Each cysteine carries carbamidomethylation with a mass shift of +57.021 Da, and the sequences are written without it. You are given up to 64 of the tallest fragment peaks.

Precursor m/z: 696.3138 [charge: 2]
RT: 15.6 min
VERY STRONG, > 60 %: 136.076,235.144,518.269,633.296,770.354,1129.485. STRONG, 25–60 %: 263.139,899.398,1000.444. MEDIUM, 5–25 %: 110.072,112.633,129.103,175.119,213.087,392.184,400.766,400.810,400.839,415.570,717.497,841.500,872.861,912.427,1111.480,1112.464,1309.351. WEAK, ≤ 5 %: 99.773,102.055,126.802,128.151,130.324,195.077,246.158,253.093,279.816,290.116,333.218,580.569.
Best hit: YVETEHDGSQAR
Reliability: 99%
Also possible: n/a
PTMs: none | Theoretical neutral mass: 1390.6113 Da | Precursor error: +1.2 ppm | Intensity explained: 82% | Bonds covered: 8 of 11 | Order not fixed by the main ion series: Y1-V2, G8-Q10
Fragment ions: y1+ (175.119), y2+ (246.158), y5+ (518.269), y6+ (633.296), y7+ (770.354), y8+ (899.398), y9+ (1000.444), y10+ (1129.485), b2+ (263.139), b3+ (392.184), y10-H2O+ (1111.480), y10-NH3+ (1112.464), a2+ (235.144), internal HD (253.093), E immonium (102.055), H immonium (110.072), Y immonium (136.076)

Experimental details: Organism: Schistosoma mansoni. Peptides were produced with trypsin as the protease.